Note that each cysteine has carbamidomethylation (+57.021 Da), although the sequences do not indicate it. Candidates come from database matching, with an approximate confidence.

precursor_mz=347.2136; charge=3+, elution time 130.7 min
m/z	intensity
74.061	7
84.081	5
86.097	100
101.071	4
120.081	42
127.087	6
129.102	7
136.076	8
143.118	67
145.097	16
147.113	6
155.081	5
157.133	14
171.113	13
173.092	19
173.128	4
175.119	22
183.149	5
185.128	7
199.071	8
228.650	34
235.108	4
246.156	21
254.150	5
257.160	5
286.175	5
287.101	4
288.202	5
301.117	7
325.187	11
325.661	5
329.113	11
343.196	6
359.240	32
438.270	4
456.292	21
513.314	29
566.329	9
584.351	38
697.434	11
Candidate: GLTAIAGPLAR
Match probability: 99%
Also possible: none
Mods: none | Chemical formula: C46H82N14O13 | Matched intensity: 74% | Backbone bonds with an ion: 7 of 10 | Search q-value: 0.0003
Peaks accounted for: 74.061 immonium T, 86.097 immonium L/I, 127.087 internal GP-CO, 143.118 a2, 145.097 internal TA-CO, 155.081 internal GP, 157.133 internal AI-CO, 171.113 b2, 173.092 internal TA, 175.119 y1, 185.128 internal AI, 228.650 y4^2, 246.156 y2, 254.150 b3-H2O, 257.160 y5^2, 286.175 internal LTA, 325.187 b4-H2O, 343.196 b4, 359.240 y3, 438.270 b5-H2O, 456.292 y4, 513.314 y5, 566.329 b7-H2O, 697.434 y7

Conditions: Recorded for this sample: organism: Synechococcus; treatment: uninfected. Digestion protease: trypsin. Which instrument and fragmentation? Q Exactive and HCD.